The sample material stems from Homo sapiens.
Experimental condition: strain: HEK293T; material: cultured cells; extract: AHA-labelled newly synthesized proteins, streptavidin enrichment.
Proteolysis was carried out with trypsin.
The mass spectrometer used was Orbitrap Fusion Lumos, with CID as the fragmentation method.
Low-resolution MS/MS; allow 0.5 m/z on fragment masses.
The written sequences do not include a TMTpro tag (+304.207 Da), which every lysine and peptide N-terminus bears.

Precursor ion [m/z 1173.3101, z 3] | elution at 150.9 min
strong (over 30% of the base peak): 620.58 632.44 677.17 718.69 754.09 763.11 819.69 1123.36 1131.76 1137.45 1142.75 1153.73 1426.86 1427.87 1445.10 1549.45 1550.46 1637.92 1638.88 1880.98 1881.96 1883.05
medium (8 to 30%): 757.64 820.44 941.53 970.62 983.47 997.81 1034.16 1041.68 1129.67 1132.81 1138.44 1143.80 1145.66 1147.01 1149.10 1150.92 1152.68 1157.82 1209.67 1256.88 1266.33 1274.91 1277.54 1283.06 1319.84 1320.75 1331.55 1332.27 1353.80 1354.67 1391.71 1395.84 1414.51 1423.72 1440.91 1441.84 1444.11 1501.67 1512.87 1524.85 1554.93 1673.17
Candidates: {"VLDLHDNQLTALPDDLGQLTALQVLNVER": 0.99}
Modified residues: only the fixed ones; Error: -0.8 ppm; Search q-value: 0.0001; Protein match: E3 ubiquitin-protein ligase LRSAM1 (LRSAM1, Q6UWE0); Order not shown by the fragments: V1-D3, L4-Q8, T10-A11, P13-D15, G17-L19, Q23-V24, L25-R29
Fragment annotation:
970.62: y8
1041.68: y9
1142.75: y10
1440.91: y13
1880.98: y17
997.81: y18²⁺
1444.11: y26²⁺
632.44: b3
620.58: b8²⁺
677.17: b9²⁺
1524.85: b11
763.11: b11²⁺
1637.92: b12
819.69: b12²⁺
983.47: b15²⁺
1274.91: b21²⁺
1331.55: b22²⁺
1445.10: b24²⁺
1123.36: b18-H2O²⁺
1501.67: b25²⁺ or y27²⁺
1143.80: y10 isotope
1441.84: y13 isotope
1638.88: b12 isotope